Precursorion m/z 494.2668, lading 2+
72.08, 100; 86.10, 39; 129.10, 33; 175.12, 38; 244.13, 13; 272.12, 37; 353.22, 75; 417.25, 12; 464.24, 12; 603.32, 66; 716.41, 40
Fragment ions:
mz,ion
72.08,imm. V
86.10,imm. L/I
175.12,y1
244.13,a3
272.12,b3
417.25,y3
603.32,y4
716.41,y5
Ranking:
#1 DGVIWIER - confident
PTMs: none
Theoretical neutral mass: 986.5185 Da
Error: +0.5 ppm
Backbone bonds with an ion: 4 of 7
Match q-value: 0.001

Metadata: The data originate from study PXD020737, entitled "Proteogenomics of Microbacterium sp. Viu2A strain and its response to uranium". The biological material was derived from Microbacterium sp. Recorded for this sample: strain: Viu2A. Protease for the digest: trypsin. The instrument used was Q Exactive HF.